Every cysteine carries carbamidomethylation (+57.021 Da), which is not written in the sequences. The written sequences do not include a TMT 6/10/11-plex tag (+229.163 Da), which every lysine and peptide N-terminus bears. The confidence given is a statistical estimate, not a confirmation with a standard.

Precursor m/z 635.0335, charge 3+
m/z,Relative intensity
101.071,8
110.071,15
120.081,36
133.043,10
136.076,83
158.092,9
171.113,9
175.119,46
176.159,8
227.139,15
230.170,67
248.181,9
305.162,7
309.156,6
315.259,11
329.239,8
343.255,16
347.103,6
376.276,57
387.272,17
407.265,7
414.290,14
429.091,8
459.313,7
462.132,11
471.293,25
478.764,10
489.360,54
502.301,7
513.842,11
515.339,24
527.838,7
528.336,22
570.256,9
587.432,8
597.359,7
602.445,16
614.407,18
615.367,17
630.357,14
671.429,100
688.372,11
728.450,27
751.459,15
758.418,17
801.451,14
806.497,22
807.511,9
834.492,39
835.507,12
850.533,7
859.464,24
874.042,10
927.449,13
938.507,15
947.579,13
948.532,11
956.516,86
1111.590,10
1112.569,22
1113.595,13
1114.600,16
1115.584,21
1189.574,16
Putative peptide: IATVGYLPTQQDVLR
Confidence: 0.99
PTMs: only the fixed ones
Error: +0.5 ppm
Share of listed intensity explained: 52%
Cleavages seen: 13 of 14
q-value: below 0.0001
Source protein: Guanine nucleotide-binding protein subunit alpha-11 (Gna11, Q9JID2)
Observed mass: 1902.079 Da
Fragment matches: 671.429: b5, 956.516: y8, 136.076: immonium Y, 230.170: tag ion, 175.119: y1, 834.492: b6, 859.464: y7, 515.339: b3, 806.497: a6, 614.407: b4, 758.418: y6, 387.272: y3, 343.255: b1, 938.507: y8-H2O, 414.290: b2, 630.357: y5, 947.579: b7, 315.259: a1, 478.764: y8 2+, 570.256: internal PTQQD, 158.092: y1-NH3, 101.071: immonium Q, 502.301: y4

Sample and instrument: The sample was taken from Rattus norvegicus. Enzyme used for proteolysis: trypsin. MS/MS acquired on LTQ Orbitrap Elite.